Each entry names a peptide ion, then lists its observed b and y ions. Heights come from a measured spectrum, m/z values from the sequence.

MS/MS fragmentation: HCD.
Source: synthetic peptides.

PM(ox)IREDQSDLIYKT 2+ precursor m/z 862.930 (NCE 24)
245.095 3 "b(2)"; 248.160 57 "y(2)"; 358.180 2 "b(3)"; 411.224 62 "y(3)"; 443.708 1 "b(7) 2+"; 487.224 1 "b(8) 2+"
514.281 2 "b(4)"; 524.308 11 "y(4)"; 544.737 50 "b(9) 2+"; 601.280 100 "b(10) 2+"; 637.392 22 "y(5)"; 643.323 2 "b(5)"
657.822 60 "b(11) 2+"; 739.353 31 "b(12) 2+"; 740.886 1 "y(12) 2+"; 752.419 2 "y(6)"; 758.350 17 "b(6)"; 803.401 51 "b(13) 2+"
814.403 1 "y(13) 2+"; 839.451 3 "y(7)"; 886.409 4 "b(7)"; 967.509 8 "y(8)"; 973.441 2 "b(8)"; 1082.536 1 "y(9)"
1088.468 26 "b(9)"; 1201.552 24 "b(10)"; 1314.636 74 "b(11)"; 1477.699 37 "b(12)"

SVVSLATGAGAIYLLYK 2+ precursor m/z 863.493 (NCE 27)
147.113 7 "y(1)"; 187.108 40 "b(2)"; 286.176 23 "b(3)"; 310.176 22 "y(2)"; 373.208 23 "b(4)"; 423.260 16 "y(3)"
486.292 11 "b(5)"; 536.344 13 "y(4)"; 557.329 14 "b(6)"; 585.332 1 "y(11) 2+"; 620.850 2 "y(12) 2+"; 658.377 7 "b(7)"
677.392 2 "y(13) 2+"; 699.408 21 "y(5)"; 715.398 3 "b(8)"; 720.909 1 "y(14) 2+"; 770.443 2 "y(15) 2+"; 786.436 5 "b(9)"
812.492 11 "y(6)"; 843.457 3 "b(10)"; 883.529 12 "y(7)"; 914.494 4 "b(11)"; 940.550 60 "y(8)"; 1011.587 30 "y(9)"
1027.578 2 "b(12)"; 1068.609 92 "y(10)"; 1169.656 100 "y(11)"; 1190.642 1 "b(13)"; 1240.694 97 "y(12)"; 1303.726 1 "b(14)"
1353.778 15 "y(13)"; 1416.810 1 "b(15)"; 1440.810 28 "y(14)"; 1539.878 5 "y(15)"

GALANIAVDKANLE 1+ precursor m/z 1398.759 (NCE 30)
242.150 18 "b(3)"; 313.187 24 "b(4)"; 427.230 32 "b(5)"; 540.314 47 "b(6)"; 574.320 63 "y(5)"; 611.351 33 "b(7)"
689.346 74 "y(6)"; 710.420 46 "b(8)"; 788.415 34 "y(7)"; 825.446 12 "b(9)"; 859.452 45 "y(8)"; 953.541 19 "b(10)"
972.536 10 "y(9)"; 1024.579 100 "b(11)"; 1086.579 10 "y(10)"; 1138.621 56 "b(12)"; 1157.616 11 "y(11)"; 1251.706 40 "b(13)"

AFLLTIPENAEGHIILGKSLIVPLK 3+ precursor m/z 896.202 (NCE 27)
147.113 1 "y(1)"; 219.113 9 "b(2)"; 260.197 1 "y(2)"; 332.197 20 "b(3)"; 357.250 12 "y(3)"; 445.281 5 "b(4)"
456.318 3 "y(4)"; 546.329 6 "b(5)"; 659.413 2 "b(6)"; 895.496 6 "b(17) 2+"; 901.549 2 "y(17) 2+"; 954.635 1 "y(9)"
1014.596 100 "y(19) 2+"; 1071.138 15 "y(20) 2+"; 1121.662 27 "y(21) 2+"; 1178.204 10 "y(22) 2+"; 1180.803 2 "y(11)"; 1234.746 2 "y(23) 2+"

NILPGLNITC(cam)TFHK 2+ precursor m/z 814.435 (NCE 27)
147.113 11 "y(1)"; 228.134 88 "b(2)"; 284.172 4 "y(2)"; 341.218 43 "b(3)"; 495.293 4 "b(5)"; 595.803 3 "y(10) 2+"
644.329 98 "y(11) 2+"; 700.871 40 "y(12) 2+"; 793.366 12 "y(6)"; 906.450 6 "y(7)"; 1020.493 8 "y(8)"; 1190.599 6 "y(10)"
1287.651 100 "y(11)"; 1400.735 9 "y(12)"

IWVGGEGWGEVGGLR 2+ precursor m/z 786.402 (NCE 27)
175.119 4 "y(1)"; 288.203 1 "y(2)"; 300.171 92 "b(2)"; 345.224 2 "y(3)"; 399.239 11 "b(3)"; 402.246 13 "y(4)"
456.261 4 "b(4)"; 501.314 9 "y(5)"; 513.282 1 "b(5)"; 530.265 1 "y(10) 2+"; 558.775 1 "y(11) 2+"; 587.286 3 "y(12) 2+"
636.820 20 "y(13) 2+"; 642.325 5 "b(6)"; 687.378 33 "y(7)"; 699.346 3 "b(7)"; 729.860 11 "y(14) 2+"; 873.458 11 "y(8)"
885.425 3 "b(8)"; 930.479 34 "y(9)"; 942.447 1 "b(9)"; 1059.522 9 "y(10)"; 1071.489 1 "b(10)"; 1116.543 21 "y(11)"
1170.558 1 "b(11)"; 1173.565 100 "y(12)"; 1272.633 93 "y(13)"; 1458.712 2 "y(14)"

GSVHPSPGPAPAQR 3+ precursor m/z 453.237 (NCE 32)
175.119 9 "y(1)"; 236.137 18 "y(4) 2+"; 303.178 4 "y(2)"; 320.182 5 "y(6) 2+"; 360.177 4 "b(8) 2+"; 374.215 10 "y(3)"
381.188 14 "b(4)"; 408.704 8 "b(9) 2+"; 471.267 100 "y(4)"; 478.241 2 "b(5)"; 542.305 12 "y(5)"; 565.273 9 "b(6)"
639.357 7 "y(6)"; 696.379 6 "y(7)"; 719.347 58 "b(8)"; 887.437 6 "b(10)"

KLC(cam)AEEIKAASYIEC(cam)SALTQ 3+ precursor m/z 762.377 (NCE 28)
147.076 100 "y(1)"; 242.186 3 "b(2)"; 248.124 85 "y(2)"; 361.208 7 "y(3)"; 557.800 5 "b(10) 2+"; 602.297 3 "b(5)"
682.848 9 "b(12) 2+"; 731.339 7 "b(6)"; 739.390 12 "b(13) 2+"; 803.911 10 "b(14) 2+"; 844.423 16 "b(7)"; 883.926 5 "b(15) 2+"
927.442 4 "b(16) 2+"; 962.961 28 "b(17) 2+"; 972.518 5 "b(8)"; 1019.503 22 "b(18) 2+"; 1070.027 11 "b(19) 2+"

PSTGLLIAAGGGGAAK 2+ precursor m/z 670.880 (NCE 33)
147.113 33 "y(1)"; 185.092 51 "b(2)"; 218.150 15 "y(2)"; 286.140 18 "b(3)"; 289.187 6 "y(3)"; 343.161 39 "b(4)"
346.208 7 "y(4)"; 403.230 10 "y(5)"; 456.245 51 "b(5)"; 460.251 12 "y(6)"; 517.273 47 "y(7)"; 569.329 39 "b(6)"
588.310 52 "y(8)"; 659.347 100 "y(9)"; 682.413 10 "b(7)"; 772.431 67 "y(10)"; 885.515 36 "y(11)"; 1055.621 6 "y(13)"

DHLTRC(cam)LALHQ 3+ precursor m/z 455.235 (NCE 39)
147.076 100 "y(1)"; 253.093 85 "b(2)"; 284.135 32 "y(2)"; 312.167 3 "b(5) 2+"; 366.177 12 "b(3)"; 392.182 20 "b(6) 2+"
448.724 19 "b(7) 2+"; 468.257 4 "y(4)"; 484.243 16 "b(8) 2+"; 499.764 4 "y(8) 2+"; 556.306 8 "y(9) 2+"; 896.441 4 "b(7)"
967.478 21 "b(8)"; 1080.562 9 "b(9)"

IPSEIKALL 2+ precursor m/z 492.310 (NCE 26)
132.102 5 "y(1)"; 211.144 6 "b(2)"; 245.186 2 "y(2)"; 298.176 1 "b(3)"; 316.223 1 "y(3)"; 334.703 1 "b(6) 2+"
370.221 4 "b(7) 2+"; 387.242 1 "y(7) 2+"; 426.763 10 "b(8) 2+"; 427.219 1 "b(4)"; 435.768 100 "y(8) 2+"; 444.318 2 "y(4)"
540.303 1 "b(5)"; 557.402 2 "y(5)"; 668.398 1 "b(6)"; 686.445 3 "y(6)"; 739.435 7 "b(7)"; 773.477 13 "y(7)"
852.519 7 "b(8)"; 870.529 13 "y(8)"

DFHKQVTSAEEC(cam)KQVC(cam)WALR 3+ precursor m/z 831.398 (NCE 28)
175.119 41 "y(1)"; 288.203 9 "y(2)"; 359.240 16 "y(3)"; 400.162 85 "b(3)"; 528.257 33 "b(4)"; 530.790 12 "y(8) 2+"
545.319 13 "y(4)"; 610.805 33 "y(9) 2+"; 636.796 11 "b(11) 2+"; 656.315 19 "b(5)"; 675.326 7 "y(10) 2+"; 705.350 44 "y(5)"
739.848 9 "y(11) 2+"; 755.383 25 "b(6)"; 775.366 10 "y(12) 2+"; 780.859 13 "b(13) 2+"; 804.419 47 "y(6)"; 818.882 22 "y(13) 2+"
844.888 24 "b(14) 2+"; 856.431 11 "b(7)"; 869.406 51 "y(14) 2+"; 918.940 33 "y(15) 2+"; 932.477 62 "y(7)"; 974.438 33 "b(16) 2+"
982.969 94 "y(16) 2+"; 1014.500 8 "b(9)"; 1047.017 100 "y(17) 2+"; 1060.572 18 "y(8)"; 1115.546 10 "y(18) 2+"; 1220.603 15 "y(9)"

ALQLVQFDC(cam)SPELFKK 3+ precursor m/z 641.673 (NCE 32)
147.113 25 "y(1)"; 185.128 84 "b(2)"; 275.208 39 "y(2)"; 313.187 96 "b(3)"; 381.231 24 "y(6) 2+"; 422.276 39 "y(3)"
424.747 6 "y(7) 2+"; 426.271 24 "b(4)"; 504.763 21 "y(8) 2+"; 525.340 11 "b(5)"; 535.360 26 "y(4)"; 562.276 13 "y(9) 2+"
635.810 41 "y(10) 2+"; 653.398 2 "b(6)"; 664.403 9 "y(5)"; 699.840 44 "y(11) 2+"; 749.374 55 "y(12) 2+"; 761.456 100 "y(6)"
805.916 49 "y(13) 2+"; 848.488 43 "y(7)"; 869.945 20 "y(14) 2+"; 1008.518 49 "y(8)"; 1123.545 60 "y(9)"; 1162.556 1 "b(10)"
1270.614 78 "y(10)"; 1398.672 25 "y(11)"; 1497.741 11 "y(12)"